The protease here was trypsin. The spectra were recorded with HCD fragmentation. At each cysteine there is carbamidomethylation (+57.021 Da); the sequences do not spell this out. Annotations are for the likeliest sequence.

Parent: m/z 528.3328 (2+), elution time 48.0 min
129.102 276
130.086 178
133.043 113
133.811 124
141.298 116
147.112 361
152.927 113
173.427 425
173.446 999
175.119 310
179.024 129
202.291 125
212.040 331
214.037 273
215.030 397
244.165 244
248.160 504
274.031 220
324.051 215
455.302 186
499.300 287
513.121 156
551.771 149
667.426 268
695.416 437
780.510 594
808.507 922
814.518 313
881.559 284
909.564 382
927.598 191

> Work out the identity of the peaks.
y1-H2O 129.102, y1-NH3 130.086, y1 147.112, y2 248.160, y8-H2O(2+) 455.302, b5 499.300, a7 667.426, b7 695.416, a8 780.510, b8 808.507, y7 814.518, a9 881.559, b9 909.564, y8 927.598

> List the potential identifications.
* GALTRPVLTK	99%